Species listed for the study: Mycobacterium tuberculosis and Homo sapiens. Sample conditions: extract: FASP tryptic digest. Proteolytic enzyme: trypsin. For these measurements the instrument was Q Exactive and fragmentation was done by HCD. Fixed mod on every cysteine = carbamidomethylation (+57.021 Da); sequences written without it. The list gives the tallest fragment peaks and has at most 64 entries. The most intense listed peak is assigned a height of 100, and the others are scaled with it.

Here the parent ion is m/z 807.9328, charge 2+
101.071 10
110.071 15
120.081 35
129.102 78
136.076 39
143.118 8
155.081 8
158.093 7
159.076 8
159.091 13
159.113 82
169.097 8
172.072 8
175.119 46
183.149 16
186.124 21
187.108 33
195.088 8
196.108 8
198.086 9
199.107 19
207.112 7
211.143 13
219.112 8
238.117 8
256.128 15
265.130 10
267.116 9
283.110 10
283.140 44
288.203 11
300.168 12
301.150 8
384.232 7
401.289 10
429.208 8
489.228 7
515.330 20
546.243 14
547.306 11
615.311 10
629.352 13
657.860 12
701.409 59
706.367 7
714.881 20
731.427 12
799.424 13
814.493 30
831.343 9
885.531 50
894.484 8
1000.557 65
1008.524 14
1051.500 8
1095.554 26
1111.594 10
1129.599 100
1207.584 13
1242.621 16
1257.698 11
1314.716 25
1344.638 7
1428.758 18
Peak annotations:
158.09: y1-NH3
159.09: imm. W
159.11: a2
169.10: b2-H2O
172.07: internal NG
175.12: y1
186.12: internal GK
187.11: b2
283.14: b3-H2O
288.20: y2
300.17: internal NGK
301.15: b3
401.29: y3
429.21: internal NGKE
515.33: y4
615.31: b6
629.35: y10^2+
657.86: y11^2+
701.41: y5
706.37: y12-NH3^2+
714.88: y12^2+
799.42: precursor-NH3^2+
814.49: y6
885.53: y7
1000.56: y8
1111.59: y9-H2O
1129.60: y9
1257.70: y10
1314.72: y11
1428.76: y12
Putative peptide: SVNGKEDAIWNLLR - secure
PTMs: none | Chemical formula: C71H115N21O22 | Calculated mass: 1613.8526 Da | Matched intensity: 61% | Bonds covered: 12 of 13 | Taxon: Homo sapiens | Neutral mass: 1613.851 Da